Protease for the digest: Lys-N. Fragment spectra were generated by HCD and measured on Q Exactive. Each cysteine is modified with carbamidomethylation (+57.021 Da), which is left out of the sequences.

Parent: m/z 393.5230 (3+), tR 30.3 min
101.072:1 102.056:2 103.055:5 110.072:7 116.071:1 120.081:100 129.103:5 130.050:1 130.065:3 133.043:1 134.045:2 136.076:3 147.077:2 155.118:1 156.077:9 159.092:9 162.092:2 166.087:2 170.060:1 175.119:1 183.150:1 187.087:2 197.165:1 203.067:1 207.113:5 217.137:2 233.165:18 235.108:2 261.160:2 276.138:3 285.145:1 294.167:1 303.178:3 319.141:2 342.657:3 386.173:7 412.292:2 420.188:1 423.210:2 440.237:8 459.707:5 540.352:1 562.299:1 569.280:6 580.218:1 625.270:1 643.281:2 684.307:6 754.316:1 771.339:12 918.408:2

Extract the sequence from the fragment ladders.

With a charge of 3+, the precursor at m/z 393.5230 amounts to 1177.547 Da as a neutral molecule.

Start at 19.018 (water plus a proton) and follow the y series from the C-terminus:
y1 147.077: +128.059 = Q
y2 303.178: +156.101 = R
y3 440.237: +137.059 = H
y4 569.280: +129.043 = E
y5 684.307: +115.027 = D
y6 771.339: +87.032 = S
y7 918.408: +147.069 = F
Between the last y ion and the whole peptide (MH+): 260.15 = a gap that may be F + L/I (this step gives no order)

From these steps alone: [260.15 Da]FSDEHRQ.

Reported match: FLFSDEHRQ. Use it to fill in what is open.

260.15: FL, 260.152 by calculation
The peptide's calculated mass is 1177.552 Da.

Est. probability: 90%
Fragment ions:
m/z 101.072: imm Q
m/z 102.056: imm E
m/z 110.072: imm H
m/z 120.081: imm F
m/z 130.050: y1-NH3+
m/z 147.077: y1+
m/z 203.067: int(SD)
m/z 207.113: int(FS-CO)
m/z 233.165: a2+
m/z 235.108: int(FS)
m/z 261.160: b2+
m/z 276.138: y4-H2O++
m/z 285.145: y4++
m/z 294.167: int(HR)
m/z 303.178: y2+
m/z 342.657: y5++
m/z 386.173: y6++
m/z 423.210: y3-NH3+
m/z 440.237: y3+
m/z 459.707: y7++
m/z 569.280: y4+
m/z 684.307: y5+
m/z 754.316: y6-NH3+
m/z 771.339: y6+
m/z 918.408: y7+